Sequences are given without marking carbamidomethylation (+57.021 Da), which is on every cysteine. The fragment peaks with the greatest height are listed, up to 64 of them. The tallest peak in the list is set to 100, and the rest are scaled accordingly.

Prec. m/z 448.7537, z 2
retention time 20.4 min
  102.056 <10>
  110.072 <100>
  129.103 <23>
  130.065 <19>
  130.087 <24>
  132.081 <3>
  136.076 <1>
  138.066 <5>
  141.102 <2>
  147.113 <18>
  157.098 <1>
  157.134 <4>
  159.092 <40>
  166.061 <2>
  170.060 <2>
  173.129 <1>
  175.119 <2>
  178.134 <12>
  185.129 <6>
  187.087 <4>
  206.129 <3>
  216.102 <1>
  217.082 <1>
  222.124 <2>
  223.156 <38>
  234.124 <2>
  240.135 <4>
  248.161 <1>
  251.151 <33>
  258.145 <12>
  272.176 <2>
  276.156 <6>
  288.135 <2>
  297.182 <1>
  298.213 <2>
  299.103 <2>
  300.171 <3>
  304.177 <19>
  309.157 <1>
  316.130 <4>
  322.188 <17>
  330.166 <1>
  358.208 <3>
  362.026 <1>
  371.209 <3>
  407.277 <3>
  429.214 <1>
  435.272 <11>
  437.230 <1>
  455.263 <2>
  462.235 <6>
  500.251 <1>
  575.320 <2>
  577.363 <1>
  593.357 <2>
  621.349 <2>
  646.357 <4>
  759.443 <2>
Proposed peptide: HLALWEK
Est. probability: 99%
Lower-ranked matches: none found
Modifications: none; Elemental formula: C43H65N11O10; Error: +1.4 ppm; Bonds covered: 6 of 6; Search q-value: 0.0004; Measured neutral mass: 895.493 Da; Order taken from the database: none
Annotated peaks: [(102.056, "immonium E"), (110.072, "immonium H"), (129.103, "y_1-H2O+"), (130.087, "y_1-NH3+"), (147.113, "y_1+"), (157.134, "int LA-CO"), (159.092, "immonium W"), (185.129, "int LA"), (223.156, "a_2+"), (251.151, "b_2+"), (258.145, "y_2-H2O+"), (272.176, "int LW-CO"), (276.156, "y_2+"), (288.135, "int WE-CO"), (298.213, "int LAL"), (300.171, "int LW"), (304.177, "b_3-H2O+"), (316.130, "int WE"), (322.188, "b_3+"), (371.209, "int ALW"), (407.277, "a_4+"), (429.214, "int LWE"), (435.272, "b_4+"), (462.235, "y_3+"), (500.251, "int ALWE"), (575.320, "y_4+"), (593.357, "a_5+"), (621.349, "b_5+"), (646.357, "y_5+"), (759.443, "y_6+")]

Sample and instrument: Enzyme used for proteolysis: trypsin. Acquisition instrument: Q Exactive.